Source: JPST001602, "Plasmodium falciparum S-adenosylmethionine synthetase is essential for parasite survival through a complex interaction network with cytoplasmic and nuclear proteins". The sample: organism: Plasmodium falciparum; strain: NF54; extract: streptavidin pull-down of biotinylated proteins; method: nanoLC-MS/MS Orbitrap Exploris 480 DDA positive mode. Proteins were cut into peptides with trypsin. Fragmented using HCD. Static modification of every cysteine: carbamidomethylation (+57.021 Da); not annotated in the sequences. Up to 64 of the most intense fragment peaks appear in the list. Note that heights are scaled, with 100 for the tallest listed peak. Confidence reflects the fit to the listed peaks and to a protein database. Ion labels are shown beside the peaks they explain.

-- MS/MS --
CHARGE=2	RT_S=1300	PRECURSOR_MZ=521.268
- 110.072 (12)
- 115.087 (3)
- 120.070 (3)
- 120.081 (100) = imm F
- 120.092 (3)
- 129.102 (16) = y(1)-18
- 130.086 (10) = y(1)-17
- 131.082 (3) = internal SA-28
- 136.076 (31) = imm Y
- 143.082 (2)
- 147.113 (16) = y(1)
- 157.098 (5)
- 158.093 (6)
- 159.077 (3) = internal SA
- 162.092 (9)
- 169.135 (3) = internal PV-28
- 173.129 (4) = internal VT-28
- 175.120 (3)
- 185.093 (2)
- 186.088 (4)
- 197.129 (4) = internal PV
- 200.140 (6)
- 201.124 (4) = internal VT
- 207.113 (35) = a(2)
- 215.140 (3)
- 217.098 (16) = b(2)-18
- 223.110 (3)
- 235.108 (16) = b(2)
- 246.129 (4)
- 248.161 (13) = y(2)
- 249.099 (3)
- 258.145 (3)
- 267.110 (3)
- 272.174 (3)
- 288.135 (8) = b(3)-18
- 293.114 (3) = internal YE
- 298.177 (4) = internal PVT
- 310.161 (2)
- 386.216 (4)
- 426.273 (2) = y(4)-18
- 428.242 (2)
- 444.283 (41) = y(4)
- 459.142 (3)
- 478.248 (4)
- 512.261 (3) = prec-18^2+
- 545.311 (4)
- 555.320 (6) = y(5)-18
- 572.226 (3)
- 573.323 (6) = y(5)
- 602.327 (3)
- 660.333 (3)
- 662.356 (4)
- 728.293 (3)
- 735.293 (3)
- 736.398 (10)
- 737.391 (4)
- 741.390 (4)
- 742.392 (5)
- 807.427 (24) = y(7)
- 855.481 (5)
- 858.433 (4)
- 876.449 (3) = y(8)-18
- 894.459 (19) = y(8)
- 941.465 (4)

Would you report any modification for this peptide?
No, there is none to report.

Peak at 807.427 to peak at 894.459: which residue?
Gap 87.032: serine (S), residue mass 87.032.

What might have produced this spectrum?
FSAYEPVTK
Est. probability: 99%